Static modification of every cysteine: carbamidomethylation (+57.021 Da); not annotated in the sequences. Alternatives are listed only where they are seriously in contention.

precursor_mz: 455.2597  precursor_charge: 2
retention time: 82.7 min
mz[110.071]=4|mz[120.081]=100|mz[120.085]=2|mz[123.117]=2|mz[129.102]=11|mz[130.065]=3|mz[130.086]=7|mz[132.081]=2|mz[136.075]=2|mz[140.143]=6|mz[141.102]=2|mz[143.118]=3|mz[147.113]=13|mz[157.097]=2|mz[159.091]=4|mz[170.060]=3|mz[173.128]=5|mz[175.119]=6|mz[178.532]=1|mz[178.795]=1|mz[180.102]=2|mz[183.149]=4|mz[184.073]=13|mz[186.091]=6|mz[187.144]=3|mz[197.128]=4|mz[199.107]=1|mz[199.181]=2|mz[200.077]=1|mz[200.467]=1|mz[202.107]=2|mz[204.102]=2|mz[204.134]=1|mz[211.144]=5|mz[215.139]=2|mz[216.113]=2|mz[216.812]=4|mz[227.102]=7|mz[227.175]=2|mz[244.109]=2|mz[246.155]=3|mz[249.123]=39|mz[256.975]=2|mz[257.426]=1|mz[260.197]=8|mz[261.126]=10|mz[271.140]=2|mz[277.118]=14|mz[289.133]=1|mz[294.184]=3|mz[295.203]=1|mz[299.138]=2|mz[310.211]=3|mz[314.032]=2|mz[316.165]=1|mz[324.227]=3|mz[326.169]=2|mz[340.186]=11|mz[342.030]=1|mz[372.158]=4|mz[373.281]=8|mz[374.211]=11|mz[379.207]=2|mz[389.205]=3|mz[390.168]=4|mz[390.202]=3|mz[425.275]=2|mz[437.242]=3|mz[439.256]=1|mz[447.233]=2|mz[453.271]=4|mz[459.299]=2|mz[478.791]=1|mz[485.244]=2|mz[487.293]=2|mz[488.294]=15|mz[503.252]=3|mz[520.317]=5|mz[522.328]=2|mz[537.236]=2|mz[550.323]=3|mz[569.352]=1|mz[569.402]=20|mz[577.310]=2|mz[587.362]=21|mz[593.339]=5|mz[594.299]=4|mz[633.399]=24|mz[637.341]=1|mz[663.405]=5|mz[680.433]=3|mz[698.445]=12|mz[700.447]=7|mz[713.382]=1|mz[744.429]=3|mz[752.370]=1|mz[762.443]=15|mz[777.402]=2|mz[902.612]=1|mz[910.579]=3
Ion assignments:
F immonium	120.081
y1-H2O	129.102
y1-NH3	130.086
y1	147.113
int. IL-CO	199.181
int. IL	227.175
a2	249.123
y2	260.197
int. LM(ox)	261.126
b2	277.118
int. ELM(ox)-H2O	372.158
y3	373.281
int. LM(ox)I	374.211
int. ELM(ox)	390.168
b3	390.202
int. LM(ox)IL	487.293
int. ELM(ox)I	503.252
y4	520.317
b4	537.236
y5-CH4SO	569.402
y5	633.399
y6-CH4SO	698.445
y6-H2O	744.429
y6	762.443
Match: FELM(ox)ILK (confident, 99%)
Modified residues: oxidation on M4; Molecular formula: C43H72N8O11S; Precursor error: +0.8 ppm; Bond coverage: 6 of 6; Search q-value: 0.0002; Measured neutral mass: 908.505 Da; Order not shown by the fragments: none

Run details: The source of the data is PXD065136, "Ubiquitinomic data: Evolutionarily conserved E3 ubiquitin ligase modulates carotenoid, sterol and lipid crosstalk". Species: Phaffia rhodozyma. Recorded for this sample: strain: CBS 6938; genotype: wild type; material: cells; time: 12 h culture; extract: K-ε-GG ubiquitin remnant peptide enrichment. enzyme=trypsin. Spectra were acquired by HCD fragmentation; the instrument was Q Exactive HF-X.